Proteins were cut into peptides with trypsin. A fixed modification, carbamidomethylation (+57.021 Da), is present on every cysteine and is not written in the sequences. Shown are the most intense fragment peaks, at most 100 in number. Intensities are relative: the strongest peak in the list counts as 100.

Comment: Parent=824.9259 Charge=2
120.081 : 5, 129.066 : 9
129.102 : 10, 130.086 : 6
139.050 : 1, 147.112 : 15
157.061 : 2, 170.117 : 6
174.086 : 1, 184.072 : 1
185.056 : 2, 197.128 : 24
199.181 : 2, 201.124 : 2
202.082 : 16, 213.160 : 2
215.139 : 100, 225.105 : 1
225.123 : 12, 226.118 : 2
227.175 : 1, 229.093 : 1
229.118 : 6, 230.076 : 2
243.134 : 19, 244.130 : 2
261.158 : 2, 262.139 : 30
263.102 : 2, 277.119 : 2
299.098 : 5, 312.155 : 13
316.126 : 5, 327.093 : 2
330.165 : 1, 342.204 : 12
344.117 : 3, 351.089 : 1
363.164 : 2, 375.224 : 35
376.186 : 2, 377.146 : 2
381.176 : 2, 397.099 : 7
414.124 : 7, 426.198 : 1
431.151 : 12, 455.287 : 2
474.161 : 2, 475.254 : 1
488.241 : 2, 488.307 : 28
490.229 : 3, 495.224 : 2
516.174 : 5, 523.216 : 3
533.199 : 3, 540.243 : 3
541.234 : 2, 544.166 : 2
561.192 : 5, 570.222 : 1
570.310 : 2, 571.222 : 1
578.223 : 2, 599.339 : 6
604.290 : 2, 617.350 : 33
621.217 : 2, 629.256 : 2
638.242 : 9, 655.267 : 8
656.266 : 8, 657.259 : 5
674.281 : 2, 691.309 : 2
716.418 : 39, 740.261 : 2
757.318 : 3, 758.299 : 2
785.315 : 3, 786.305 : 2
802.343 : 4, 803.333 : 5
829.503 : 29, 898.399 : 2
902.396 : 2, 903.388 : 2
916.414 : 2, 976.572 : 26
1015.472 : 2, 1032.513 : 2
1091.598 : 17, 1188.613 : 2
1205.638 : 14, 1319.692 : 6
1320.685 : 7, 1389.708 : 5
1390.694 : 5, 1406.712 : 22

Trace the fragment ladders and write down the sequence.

Precursor record: m/z 824.9259 | charge 2+ | neutral mass 1647.837 Da.

The y ladder begins at 19.018 (water plus a proton) and is read from the C-terminus:
y1 147.112: +128.094 = K
y2 262.139: +115.027 = D
y3 375.224: +113.085 = L/I
y4 488.307: +113.083 = L/I
y5 617.350: +129.043 = E
y6 716.418: +99.068 = V
y7 829.503: +113.085 = L/I
y8 976.572: +147.069 = F
y9 1091.598: +115.026 = D
y10 1205.638: +114.040 = N
y11 1319.692: +114.054 = N
y12 1406.712: +87.020 = S
Taking the last y ion from MH+ leaves 242.13 = a gap (could be E + L/I, or K + N, in either order)

Start at 1.007 (a proton) and follow the b series from the N-terminus:
b2 243.134: +242.127 = a gap (could be E + L/I, or K + N, in either order)
b3 330.165: +87.031 = S

Reading, N- to C-terminus: (242.127 Da)SNNDFLVELLDK (unresolved stretches are given as masses). Each L may be isoleucine.

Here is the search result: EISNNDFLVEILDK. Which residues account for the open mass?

EI accounts for the 242.127 gap (calc. 242.127).
Peptide mass: 1647.836 Da (calculated).

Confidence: near certain, 99%
Assignments: 120.08 [immonium F] | 129.10 [y(1)-H2O] | 130.09 [y(1)-NH3] | 147.11 [y(1)] | 174.09 [int. SN-CO] | 184.07 [int. SN-H2O] | 199.18 [int. IL-CO] | 201.12 [int. IS] | 202.08 [int. SN] | 213.16 [int. LV] | 215.14 [a(2)] | 225.12 [b(2)-H2O] | 227.18 [int. IL] | 229.09 [int. NN] | 229.12 [int. VE] | 230.08 [int. ND] | 243.13 [b(2)] | 244.13 [y(2)-H2O] | 261.16 [int. FL] | 262.14 [y(2)] | 263.10 [int. DF] | 312.16 [b(3)-H2O] | 316.13 [int. SNN] | 330.17 [b(3)] | 342.20 [int. LVE] | 344.12 [int. NND] | 375.22 [y(3)] | 376.19 [int. DFL] | 377.15 [int. NDF] | 426.20 [b(4)-H2O] | 431.15 [int. SNND] | 455.29 [int. LVEI] | 475.25 [int. DFLV] | 488.31 [y(4)] | 490.23 [int. NDFL] | 540.24 [b(5)-H2O] | 599.34 [y(5)-H2O] | 617.35 [y(5)] | 655.27 [b(6)-H2O] | 716.42 [y(6)] | 802.34 [b(7)-H2O] | 829.50 [y(7)] | 976.57 [y(8)] | 1015.47 [b(9)-NH3] | 1091.60 [y(9)] | 1188.61 [y(10)-NH3] | 1205.64 [y(10)] | 1319.69 [y(11)] | 1320.69 [y(11) isotope] | 1406.71 [y(12)]